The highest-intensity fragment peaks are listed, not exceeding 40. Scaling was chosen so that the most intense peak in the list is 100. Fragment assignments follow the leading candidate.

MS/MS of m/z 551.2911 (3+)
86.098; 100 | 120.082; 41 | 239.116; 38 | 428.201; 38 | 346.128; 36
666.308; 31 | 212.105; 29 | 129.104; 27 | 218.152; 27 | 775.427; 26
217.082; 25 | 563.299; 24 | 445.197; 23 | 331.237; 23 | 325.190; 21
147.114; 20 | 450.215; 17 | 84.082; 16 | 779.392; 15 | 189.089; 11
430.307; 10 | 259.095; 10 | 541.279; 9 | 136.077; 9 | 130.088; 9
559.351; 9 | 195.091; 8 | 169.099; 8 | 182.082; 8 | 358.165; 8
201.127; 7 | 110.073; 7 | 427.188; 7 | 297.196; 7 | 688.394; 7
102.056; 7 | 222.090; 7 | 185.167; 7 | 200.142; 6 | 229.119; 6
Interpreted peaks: nothing assigned
Leading candidate: unknown

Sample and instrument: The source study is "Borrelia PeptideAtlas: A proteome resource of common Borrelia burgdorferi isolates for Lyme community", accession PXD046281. The biological source of the sample is Borreliella burgdorferi. Conditions of this sample: strain: B31; time: stationary phase; method: Q Exactive.